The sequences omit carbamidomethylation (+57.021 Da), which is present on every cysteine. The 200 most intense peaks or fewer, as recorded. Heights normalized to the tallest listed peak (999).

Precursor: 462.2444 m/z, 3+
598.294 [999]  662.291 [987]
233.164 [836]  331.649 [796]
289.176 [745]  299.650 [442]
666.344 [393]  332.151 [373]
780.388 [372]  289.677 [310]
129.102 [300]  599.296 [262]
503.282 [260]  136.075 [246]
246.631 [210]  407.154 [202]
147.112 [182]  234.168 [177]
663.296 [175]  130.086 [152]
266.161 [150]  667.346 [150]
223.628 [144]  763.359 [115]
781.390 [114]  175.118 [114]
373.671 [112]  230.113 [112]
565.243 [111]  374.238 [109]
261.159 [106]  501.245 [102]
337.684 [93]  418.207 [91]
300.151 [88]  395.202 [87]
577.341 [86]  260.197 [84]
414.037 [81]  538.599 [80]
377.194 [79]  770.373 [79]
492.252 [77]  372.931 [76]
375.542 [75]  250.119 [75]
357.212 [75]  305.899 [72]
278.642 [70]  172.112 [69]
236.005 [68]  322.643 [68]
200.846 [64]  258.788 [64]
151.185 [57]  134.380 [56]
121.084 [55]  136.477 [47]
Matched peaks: 147.112 y1 | 260.197 y2 | 374.238 y3 | 503.282 y4 | 666.344 y5 | 780.388 y6 | 266.161 b2 | 395.202 b3 | 492.252 b4 | 246.631 b4++ | 129.102 y1-H2O | 130.086 y1-NH3 | 357.212 y3-NH3 | 763.359 y6-NH3 | 377.194 b3-H2O | 407.154 internal-NYE | 136.075 imm. Y | 667.346 y5 M+1 | 781.390 y6 M+1
Plausible peptides:
- HKEPLNYENIK	0.99
Error: -2.4 ppm
Share of listed intensity explained: 29%
Backbone bonds with an ion: 9 of 10
Source protein: succinate dehydrogenase (Fjoh_0676, A5FM52)
Protein's organism: Flavobacterium johnsoniae
Neutral mass: 1383.711 Da
Order taken from the database: H1-K2

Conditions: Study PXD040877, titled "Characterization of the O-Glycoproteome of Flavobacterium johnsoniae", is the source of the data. Derived from Flavobacterium johnsoniae UW101. Sample conditions: strain: UW101; extract: SDS-PAGE gel bands, trypsin digest. Cleavage enzyme: trypsin. Measured on Orbitrap Fusion Lumos.